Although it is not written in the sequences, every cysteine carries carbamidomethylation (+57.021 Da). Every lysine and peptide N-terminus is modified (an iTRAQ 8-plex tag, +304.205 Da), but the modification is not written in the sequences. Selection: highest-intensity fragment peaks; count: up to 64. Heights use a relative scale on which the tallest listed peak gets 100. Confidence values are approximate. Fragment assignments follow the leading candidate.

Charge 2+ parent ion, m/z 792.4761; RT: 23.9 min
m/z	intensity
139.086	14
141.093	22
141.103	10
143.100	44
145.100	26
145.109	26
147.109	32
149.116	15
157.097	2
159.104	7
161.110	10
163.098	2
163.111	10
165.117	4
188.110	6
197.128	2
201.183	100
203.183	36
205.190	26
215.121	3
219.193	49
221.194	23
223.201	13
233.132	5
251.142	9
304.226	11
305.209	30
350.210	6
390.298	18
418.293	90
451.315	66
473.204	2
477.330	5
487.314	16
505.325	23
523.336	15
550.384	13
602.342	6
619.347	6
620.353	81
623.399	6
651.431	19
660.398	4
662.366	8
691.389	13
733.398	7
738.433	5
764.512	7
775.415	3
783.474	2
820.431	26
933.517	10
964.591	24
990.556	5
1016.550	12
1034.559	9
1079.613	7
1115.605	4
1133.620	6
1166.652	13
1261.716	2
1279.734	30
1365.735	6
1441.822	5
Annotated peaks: 305.209 = whole tag, 390.298 = a1+, 418.293 = b1+, 451.315 = y1+, 477.330 = a2+, 487.314 = b2-H2O+, 505.325 = b2+, 550.384 = y2+, 602.342 = b3-H2O+, 620.353 = b3+, 651.431 = y3+, 691.389 = b4+, 764.512 = y4+, 783.474 = p-H2O++, 820.431 = b5+, 933.517 = b6+, 964.591 = y6+, 1016.550 = b7-H2O+, 1034.559 = b7+, 1079.613 = y7+, 1133.620 = b8+, 1166.652 = y8+
Plausible peptides:
* LSN[Deamidated]AEITVK: near certain, 99%
Modified residues: deamidation on N3 | Calculated monoisotopic mass: 1582.9391 Da | Error: -0.9 ppm | Share of listed intensity explained: 44% | Source protein: Phycobiliprotein ApcE (apcE, B0JW16) | Location: 772-780 | Taxon: Microcystis aeruginosa | Precursor neutral mass: 1582.938 Da | Stretches of unproven order: none

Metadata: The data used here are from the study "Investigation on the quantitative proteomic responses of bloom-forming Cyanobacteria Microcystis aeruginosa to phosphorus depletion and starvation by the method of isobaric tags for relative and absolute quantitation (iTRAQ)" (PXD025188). Source species: Microcystis aeruginosa. Conditions of this sample: strain: FACHB-905; material: cells; medium: BG-11 with varied phosphorus; time: 7 days; mixed conditions: phosphorus 5.4 mg/L (2 replicates), 0.054 mg/L (3 replicates), 0 mg/L (3 replicates); fraction: SCX fraction 6. Digestion of the proteins employed trypsin. Mass spectrometer Q Exactive HF, fragmentation HCD.